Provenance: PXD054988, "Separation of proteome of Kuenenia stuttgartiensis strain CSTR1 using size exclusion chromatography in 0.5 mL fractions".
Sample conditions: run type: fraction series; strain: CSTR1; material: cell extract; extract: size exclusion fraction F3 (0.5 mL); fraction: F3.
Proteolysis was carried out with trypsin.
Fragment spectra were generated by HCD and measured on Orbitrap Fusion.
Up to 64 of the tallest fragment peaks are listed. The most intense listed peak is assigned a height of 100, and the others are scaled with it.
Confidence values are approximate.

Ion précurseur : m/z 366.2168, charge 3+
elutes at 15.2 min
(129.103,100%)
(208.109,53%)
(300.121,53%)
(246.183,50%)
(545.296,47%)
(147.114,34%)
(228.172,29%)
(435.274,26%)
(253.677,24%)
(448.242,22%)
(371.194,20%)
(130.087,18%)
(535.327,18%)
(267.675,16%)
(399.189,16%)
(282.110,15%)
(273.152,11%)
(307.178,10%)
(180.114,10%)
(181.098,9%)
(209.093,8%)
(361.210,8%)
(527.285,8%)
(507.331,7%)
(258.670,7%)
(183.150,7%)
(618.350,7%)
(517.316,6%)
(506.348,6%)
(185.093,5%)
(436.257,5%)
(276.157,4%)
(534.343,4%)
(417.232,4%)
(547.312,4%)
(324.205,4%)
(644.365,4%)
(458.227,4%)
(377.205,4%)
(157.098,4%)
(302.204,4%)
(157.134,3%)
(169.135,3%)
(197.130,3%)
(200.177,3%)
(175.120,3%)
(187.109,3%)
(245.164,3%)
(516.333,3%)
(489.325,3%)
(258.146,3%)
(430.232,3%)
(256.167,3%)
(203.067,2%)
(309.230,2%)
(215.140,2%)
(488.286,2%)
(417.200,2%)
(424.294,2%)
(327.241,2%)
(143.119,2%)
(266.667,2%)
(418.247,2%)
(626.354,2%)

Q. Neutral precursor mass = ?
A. 1095.629 Da [(m/z − 1.00728) × 3].

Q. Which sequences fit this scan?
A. QPVKVPSDVK (confident)

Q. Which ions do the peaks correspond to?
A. 129.103 is y1-H2O; 130.087 is y1-NH3; 147.114 is y1; 157.098 is internal PS-CO; 169.135 is internal PV-CO; 185.093 is internal PS; 197.130 is internal PV; 203.067 is internal SD; 208.109 is b2-H2O; 209.093 is b2-NH3; 228.172 is y2-H2O; 246.183 is y2; 267.675 is b5-H2O^2+; 273.152 is y5^2+; 282.110 is internal PSD-H2O; 300.121 is internal PSD; 307.178 is b3-H2O; 327.241 is internal VKV; 361.210 is y3; 399.189 is internal VPSD; 417.232 is b8-H2O^2+; 424.294 is internal PVKV; 430.232 is y4-H2O; 435.274 is b4-H2O; 436.257 is b4-NH3; 448.242 is y4; 527.285 is y5-H2O; 534.343 is b5-H2O; 535.327 is b5-NH3; 545.296 is y5; 626.354 is y6-H2O; 644.365 is y6

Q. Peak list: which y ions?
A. y1, y2, y3, y4, y5 and y6.

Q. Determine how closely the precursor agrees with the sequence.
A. Theory gives m/z 366.2169; the error is then -0.2 ppm.